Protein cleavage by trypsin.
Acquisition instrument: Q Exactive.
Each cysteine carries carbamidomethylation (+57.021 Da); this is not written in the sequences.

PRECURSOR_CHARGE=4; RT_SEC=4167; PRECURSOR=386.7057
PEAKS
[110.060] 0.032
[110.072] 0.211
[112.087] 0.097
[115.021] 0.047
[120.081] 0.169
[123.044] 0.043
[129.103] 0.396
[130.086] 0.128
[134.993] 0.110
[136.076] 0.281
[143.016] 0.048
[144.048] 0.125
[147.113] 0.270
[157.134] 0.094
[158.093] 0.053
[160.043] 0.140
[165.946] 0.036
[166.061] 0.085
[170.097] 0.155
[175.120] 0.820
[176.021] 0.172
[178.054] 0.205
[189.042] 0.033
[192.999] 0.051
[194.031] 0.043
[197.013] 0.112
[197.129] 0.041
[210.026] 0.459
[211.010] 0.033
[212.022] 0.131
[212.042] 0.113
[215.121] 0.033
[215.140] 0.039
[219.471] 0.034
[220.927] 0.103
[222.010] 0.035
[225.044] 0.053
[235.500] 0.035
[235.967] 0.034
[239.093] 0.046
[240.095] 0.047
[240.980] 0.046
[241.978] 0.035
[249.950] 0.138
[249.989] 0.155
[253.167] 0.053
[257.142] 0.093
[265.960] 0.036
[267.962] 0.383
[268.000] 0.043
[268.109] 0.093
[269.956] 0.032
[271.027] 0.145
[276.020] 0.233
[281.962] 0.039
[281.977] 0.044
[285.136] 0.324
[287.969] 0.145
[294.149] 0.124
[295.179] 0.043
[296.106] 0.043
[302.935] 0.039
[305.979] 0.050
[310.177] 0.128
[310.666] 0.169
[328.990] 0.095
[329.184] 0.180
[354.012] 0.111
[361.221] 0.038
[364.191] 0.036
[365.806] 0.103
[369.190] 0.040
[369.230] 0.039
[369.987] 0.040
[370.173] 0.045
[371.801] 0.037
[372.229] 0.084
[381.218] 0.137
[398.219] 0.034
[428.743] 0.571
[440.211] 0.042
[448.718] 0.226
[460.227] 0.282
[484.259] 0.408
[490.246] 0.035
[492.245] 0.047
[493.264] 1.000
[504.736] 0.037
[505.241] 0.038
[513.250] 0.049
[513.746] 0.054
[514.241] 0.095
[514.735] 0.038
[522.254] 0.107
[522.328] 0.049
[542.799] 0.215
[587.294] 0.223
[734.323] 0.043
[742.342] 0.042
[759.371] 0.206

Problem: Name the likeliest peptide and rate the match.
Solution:
1) KAEMVELRPSGGNR [0.99]

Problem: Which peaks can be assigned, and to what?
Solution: 112.087 (imm(R-NH3)); 158.093 (y1-NH3); 175.120 (y1); 294.149 (y6²⁺); 329.184 (b3); 398.219 (int RPSG); 428.743 (y8²⁺); 460.227 (b4); 484.259 (y9-H2O²⁺); 493.264 (y9²⁺); 542.799 (y10²⁺); 587.294 (y6)

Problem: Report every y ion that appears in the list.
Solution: y1, y6, y8, y9 and y10.

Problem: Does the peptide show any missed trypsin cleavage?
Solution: 1 in total, after K1.

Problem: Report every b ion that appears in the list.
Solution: b3 and b4.